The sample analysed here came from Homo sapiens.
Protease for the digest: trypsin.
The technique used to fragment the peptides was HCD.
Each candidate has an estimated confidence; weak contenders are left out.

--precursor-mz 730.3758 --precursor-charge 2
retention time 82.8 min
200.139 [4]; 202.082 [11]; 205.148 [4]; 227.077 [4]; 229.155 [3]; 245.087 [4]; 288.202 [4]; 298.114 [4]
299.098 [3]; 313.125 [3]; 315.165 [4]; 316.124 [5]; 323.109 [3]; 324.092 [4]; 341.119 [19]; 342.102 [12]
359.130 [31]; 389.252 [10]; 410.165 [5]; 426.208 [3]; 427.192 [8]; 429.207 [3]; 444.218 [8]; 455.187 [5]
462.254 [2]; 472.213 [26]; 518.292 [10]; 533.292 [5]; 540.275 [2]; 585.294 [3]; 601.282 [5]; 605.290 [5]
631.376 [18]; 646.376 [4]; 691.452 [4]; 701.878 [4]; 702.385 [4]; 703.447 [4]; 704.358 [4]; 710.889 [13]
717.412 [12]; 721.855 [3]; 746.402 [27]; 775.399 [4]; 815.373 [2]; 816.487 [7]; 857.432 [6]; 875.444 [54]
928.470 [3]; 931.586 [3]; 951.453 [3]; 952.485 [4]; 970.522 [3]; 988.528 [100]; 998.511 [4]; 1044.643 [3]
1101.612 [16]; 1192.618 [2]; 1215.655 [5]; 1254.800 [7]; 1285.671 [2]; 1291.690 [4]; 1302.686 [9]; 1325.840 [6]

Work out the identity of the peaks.
288.202 = y2 +LR, 389.252 = y3 +T, 518.292 = y4 +E, 631.376 = y5 +L, 746.402 = y6 +D, 875.444 = y7 +E, 988.528 = y8 +L, 1101.612 = y9 +I, 1215.655 = y10 +N, 1302.686 = y11 +S, 245.087 = b2 +(+43.01)-NS, 359.130 = b3 +N, 472.213 = b4 +I, 585.294 = b5 +L, 857.432 = y7-H2O, 970.522 = y8-H2O, 1285.671 = y11-NH3, 227.077 = b2-H2O, 341.119 = b3-H2O, 342.102 = b3-NH3, 455.187 = b4-NH3, 444.218 = a4, 721.855 = p-NH3++, 202.082 = internal SN, 315.165 = internal SNI

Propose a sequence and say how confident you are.
(+43.01)-NSNILEDLETLR, 99%

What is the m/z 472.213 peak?
m/z 472.213 is b4: the first 4 residues (NSNI), charge 1+.

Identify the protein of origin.
Coatomer subunit delta (ARCN1, P48444), residues 73 to 84.

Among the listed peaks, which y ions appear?
y2, y3, y4, y5, y6, y7, y8, y9, y10 and y11.